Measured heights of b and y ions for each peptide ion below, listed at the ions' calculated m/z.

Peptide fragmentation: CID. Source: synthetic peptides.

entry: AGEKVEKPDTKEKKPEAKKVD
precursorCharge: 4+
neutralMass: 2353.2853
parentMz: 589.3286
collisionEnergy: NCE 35
mz: [230.466,233.113,258.108,280.674,361.208,371.708,386.203,391.228,393.721,395.215,420.235,433.926,438.230,457.769,467.608,477.748,480.928,485.272,489.303,521.816,523.626,528.272,538.302,555.977,560.340,581.000,592.320,598.991,614.314,622.670,624.014,650.385,656.841,665.369,689.383,699.735,700.909,708.067,720.888,741.090,742.409,758.422,761.757,784.936,786.436,806.949,839.462,870.996,897.983,914.531,933.502,954.489,997.549,1183.632,1312.674]
rel: [3.0,3.0,4.0,5.0,7.0,2.0,5.0,4.0,51.0,2.0,1.0,3.0,2.0,12.0,100.0,32.0,4.0,18.0,3.0,17.0,85.0,4.0,36.0,95.0,37.0,23.0,2.0,6.0,18.0,5.0,8.0,7.0,47.0,17.0,4.0,16.0,32.0,21.0,25.0,13.0,17.0,7.0,3.0,42.0,38.0,20.0,2.0,2.0,4.0,2.0,2.0,23.0,3.0,3.0,1.0]
ann: ["y(6) 3+","y(2)","b(3)","y(5) 2+","y(3)","b(7) 2+","b(4)","y(10) 3+","y(7) 2+","b(11) 3+","b(8) 2+","y(11) 3+","b(12) 3+","y(8) 2+","y(12) 3+","b(9) 2+","b(13) 3+","b(5)","y(4)","y(9) 2+","b(14) 3+","b(10) 2+","y(14) 3+","b(15) 3+","y(5)","y(15) 3+","b(11) 2+","b(16) 3+","b(6)","b(17) 3+","y(16) 3+","y(11) 2+","b(12) 2+","b(18) 3+","y(6)","y(18) 3+","y(12) 2+","b(19) 3+","b(13) 2+","b(20) 3+","b(7)","y(13) 2+","y(20) 3+","b(14) 2+","y(7)","y(14) 2+","b(8)","y(15) 2+","b(16) 2+","y(8)","b(17) 2+","b(9)","b(18) 2+","b(11)","b(12)"]

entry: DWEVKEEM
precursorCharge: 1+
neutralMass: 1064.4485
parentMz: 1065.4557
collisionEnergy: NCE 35
mz: [302.114,431.156,530.225,536.238,635.307,658.320,764.349,787.362,916.405,950.429]
rel: [5.0,35.0,32.0,31.0,30.0,6.0,11.0,81.0,100.0,55.0]
ann: ["b(2)","b(3)","b(4)","y(4)","y(5)","b(5)","y(6)","b(6)","b(7)","y(7)"]

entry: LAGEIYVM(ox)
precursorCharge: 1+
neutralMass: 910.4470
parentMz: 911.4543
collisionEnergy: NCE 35
mz: [265.122,371.193,428.185,484.277,647.340,746.408,798.370]
rel: [3.0,5.0,19.0,7.0,46.0,100.0,4.0]
ann: ["y(2)","b(4)","y(3)","b(5)","b(6)","b(7)","y(7)"]

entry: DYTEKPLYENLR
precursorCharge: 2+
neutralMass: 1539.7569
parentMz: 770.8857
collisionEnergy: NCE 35
mz: [279.098,288.203,380.145,402.246,452.748,509.188,516.795,531.289,570.266,581.317,631.841,637.283,683.830,694.352,713.372,734.336,807.436,847.420,904.489,1010.483,1032.584,1139.526,1161.626,1262.674,1366.652]
rel: [3.0,1.0,4.0,3.0,2.0,4.0,4.0,4.0,1.0,2.0,8.0,2.0,2.0,6.0,42.0,3.0,4.0,1.0,100.0,1.0,8.0,1.0,3.0,2.0,1.0]
ann: ["b(2)","y(2)","b(3)","y(3)","y(7) 2+","b(4)","y(8) 2+","y(4)","b(9) 2+","y(9) 2+","y(10) 2+","b(5)","b(11) 2+","y(5)","y(11) 2+","b(6)","y(6)","b(7)","y(7)","b(8)","y(8)","b(9)","y(9)","y(10)","b(11)"]

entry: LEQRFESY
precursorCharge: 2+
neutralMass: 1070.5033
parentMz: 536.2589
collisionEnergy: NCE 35
mz: [182.081,243.134,269.113,371.193,398.156,402.206,415.196,445.722,479.717,527.294,545.224,674.362,701.325,803.405,829.384,890.437,958.427]
rel: [28.0,28.0,60.0,4.0,3.0,5.0,4.0,41.0,4.0,61.0,3.0,15.0,13.0,100.0,70.0,47.0,6.0]
ann: ["y(1)","b(2)","y(2)","b(3)","y(3)","b(6) 2+","y(6) 2+","b(7) 2+","y(7) 2+","b(4)","y(4)","b(5)","y(5)","b(6)","y(6)","b(7)","y(7)"]

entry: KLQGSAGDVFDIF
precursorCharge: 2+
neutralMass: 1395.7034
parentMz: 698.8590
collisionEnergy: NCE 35
mz: [242.186,370.245,394.197,427.266,502.264,514.298,541.266,559.777,585.336,616.320,640.334,642.357,755.361,812.383,883.420,970.452,1003.521,1027.473,1118.548,1155.532]
rel: [11.1,33.3,22.2,11.1,50.0,44.4,11.1,16.7,77.8,16.7,22.2,50.0,11.1,50.0,27.8,16.7,100.0,55.6,27.8,16.7]
ann: ["b(2)","b(3)","y(3)","b(4)","b(10) 2+","b(5)","y(4)","b(11) 2+","b(6)","b(12) 2+","y(5)","b(7)","y(6)","y(7)","y(8)","y(9)","b(10)","y(10)","b(11)","y(11)"]